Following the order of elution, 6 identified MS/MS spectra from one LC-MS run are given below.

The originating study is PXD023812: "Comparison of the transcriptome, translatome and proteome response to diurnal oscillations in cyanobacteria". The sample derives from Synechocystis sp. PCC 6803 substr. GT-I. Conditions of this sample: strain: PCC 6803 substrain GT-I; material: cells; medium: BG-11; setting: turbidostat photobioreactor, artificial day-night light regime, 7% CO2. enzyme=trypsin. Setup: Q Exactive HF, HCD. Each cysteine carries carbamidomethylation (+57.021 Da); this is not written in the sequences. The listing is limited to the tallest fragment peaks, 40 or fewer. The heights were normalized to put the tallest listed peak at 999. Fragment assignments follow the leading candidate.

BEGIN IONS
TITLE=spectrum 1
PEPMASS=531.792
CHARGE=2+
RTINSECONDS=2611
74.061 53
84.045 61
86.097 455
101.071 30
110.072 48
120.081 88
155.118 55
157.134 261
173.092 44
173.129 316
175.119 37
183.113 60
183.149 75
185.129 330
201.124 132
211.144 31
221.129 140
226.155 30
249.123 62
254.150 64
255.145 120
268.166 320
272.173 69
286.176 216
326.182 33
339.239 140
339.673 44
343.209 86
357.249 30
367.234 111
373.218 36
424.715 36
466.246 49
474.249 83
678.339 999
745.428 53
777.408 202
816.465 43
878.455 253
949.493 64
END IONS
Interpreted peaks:
mz,ion
74.061,imm T
86.097,imm L/I
120.081,imm F
157.134,a2
173.092,int(AT)
173.129,int(TV-CO)
175.119,y1
183.113,int(TV-H2O)
185.129,b2
201.124,int(TV)
255.145,y2-NH3
268.166,b3-H2O
272.173,y2
286.176,b3
326.182,y3-NH3
339.673,y6^2+
343.209,y3
367.234,b4-H2O
466.246,y9-H2O^2+
474.249,y4
678.339,y6
777.408,y7
878.455,y8
949.493,y9
Putative peptide: LATVFGMAPR
Match probability: 99%

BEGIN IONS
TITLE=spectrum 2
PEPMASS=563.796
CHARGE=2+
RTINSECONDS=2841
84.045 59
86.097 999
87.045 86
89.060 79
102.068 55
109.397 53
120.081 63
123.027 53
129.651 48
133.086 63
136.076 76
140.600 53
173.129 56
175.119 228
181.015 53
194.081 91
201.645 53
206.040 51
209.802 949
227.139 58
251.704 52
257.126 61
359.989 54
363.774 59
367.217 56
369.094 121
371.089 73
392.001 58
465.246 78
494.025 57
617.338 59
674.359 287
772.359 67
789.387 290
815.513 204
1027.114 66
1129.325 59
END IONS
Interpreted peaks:
mz,ion
84.045,a1
86.097,imm L/I
175.119,y1
617.338,y5
674.359,y6
772.359,y7-NH3
789.387,y7
Putative peptide: [Gln->pyro-Glu]-QLLDGNQSLR
Match probability: 90%

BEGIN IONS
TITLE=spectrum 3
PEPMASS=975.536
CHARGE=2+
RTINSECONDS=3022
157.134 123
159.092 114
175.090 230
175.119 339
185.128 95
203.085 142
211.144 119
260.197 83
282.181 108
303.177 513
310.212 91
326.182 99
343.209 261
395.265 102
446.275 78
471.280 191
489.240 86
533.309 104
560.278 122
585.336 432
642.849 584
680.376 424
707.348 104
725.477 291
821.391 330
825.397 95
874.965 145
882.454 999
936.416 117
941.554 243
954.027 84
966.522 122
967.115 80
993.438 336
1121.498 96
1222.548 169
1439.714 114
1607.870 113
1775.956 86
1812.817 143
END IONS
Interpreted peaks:
mz,ion
157.134,a2
175.119,y1
185.128,b2
211.144,int(LP)
282.181,b3
310.212,int(PLV)
326.182,y3-NH3
343.209,y3
395.265,b4
585.336,y10^2+
642.849,y11^2+
725.477,y6
874.965,y16-NH3^2+
941.554,y8
966.522,p-H2O^2+
1439.714,y13-NH3
1607.870,b15
1775.956,b17
Putative peptide: ALPLVGDDIDTDRIIPAR
Match probability: 99%

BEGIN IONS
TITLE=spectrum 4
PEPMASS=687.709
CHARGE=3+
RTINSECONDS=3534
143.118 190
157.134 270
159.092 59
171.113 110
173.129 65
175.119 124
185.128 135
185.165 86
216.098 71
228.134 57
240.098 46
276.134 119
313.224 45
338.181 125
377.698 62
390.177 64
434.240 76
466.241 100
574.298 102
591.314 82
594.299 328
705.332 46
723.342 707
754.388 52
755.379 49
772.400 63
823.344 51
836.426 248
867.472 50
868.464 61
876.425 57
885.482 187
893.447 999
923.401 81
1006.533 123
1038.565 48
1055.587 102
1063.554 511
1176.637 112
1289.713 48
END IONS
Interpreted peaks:
mz,ion
143.118,int(IG-CO)
157.134,a2
171.113,int(IG)
175.119,y1
185.128,b2
228.134,int(GLG)
276.134,int(FQ)
338.181,y2
390.177,int(FQN)
466.241,y3
574.298,b5
594.299,y4
705.332,y5-H2O
723.342,y5
754.388,b7-H2O
755.379,b7-NH3
772.400,b7
836.426,y6
867.472,b8-H2O
868.464,b8-NH3
876.425,y7-NH3
885.482,b8
893.447,y7
1006.533,y8
1038.565,b10-NH3
1055.587,b10
1063.554,y9
1176.637,y10
1289.713,y11
Putative peptide: AIFQNPTLIGLGIEQQYR
Match probability: 99%

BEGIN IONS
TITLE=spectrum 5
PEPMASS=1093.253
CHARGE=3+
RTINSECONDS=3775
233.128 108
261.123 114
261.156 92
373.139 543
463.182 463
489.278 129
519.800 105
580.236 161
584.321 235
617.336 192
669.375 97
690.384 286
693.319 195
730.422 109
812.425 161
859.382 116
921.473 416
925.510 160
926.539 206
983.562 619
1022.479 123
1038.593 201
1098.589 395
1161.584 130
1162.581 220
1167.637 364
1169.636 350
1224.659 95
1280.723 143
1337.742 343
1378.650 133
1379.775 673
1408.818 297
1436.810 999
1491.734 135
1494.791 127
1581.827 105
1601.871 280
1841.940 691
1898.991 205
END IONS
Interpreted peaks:
mz,ion
233.128,int(PY-CO)
261.123,int(PY)
463.182,int(PYSD)
489.278,y5
519.800,b10^2+
584.321,b11^2+
617.336,y6
669.375,b13^2+
690.384,y14^2+
730.422,y7
812.425,b8
921.473,y18^2+
925.510,b9
926.539,y9
983.562,y10
1038.593,b10
1098.589,y11
1167.637,b11
1169.636,y12
1224.659,y24-H2O^2+
1280.723,b12
1337.742,b13
1379.775,y14
1408.818,a14
1436.810,b14
1494.791,y15
1581.827,y16
1841.940,y18
1898.991,b18
Putative peptide: ILDRAGADLIELGVPYSDPLADGPVIQAAATR
Match probability: 99%

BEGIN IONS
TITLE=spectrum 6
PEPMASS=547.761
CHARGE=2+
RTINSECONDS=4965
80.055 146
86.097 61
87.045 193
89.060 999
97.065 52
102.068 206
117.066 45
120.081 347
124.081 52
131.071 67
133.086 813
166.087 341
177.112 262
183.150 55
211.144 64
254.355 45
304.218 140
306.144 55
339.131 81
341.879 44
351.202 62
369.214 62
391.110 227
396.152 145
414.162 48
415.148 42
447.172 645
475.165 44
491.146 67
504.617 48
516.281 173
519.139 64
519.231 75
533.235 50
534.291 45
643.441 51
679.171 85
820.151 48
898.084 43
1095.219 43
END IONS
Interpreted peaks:
mz,ion
86.097,imm L/I
120.081,imm F
166.087,y1
306.144,y3-H2O
339.131,b4-H2O
369.214,int(PLGT)
396.152,b5-H2O
414.162,b5
516.281,y5-H2O
534.291,y5
Putative peptide: [Gln->pyro-Glu]-QTGSGFPLGTF
Match probability: 90%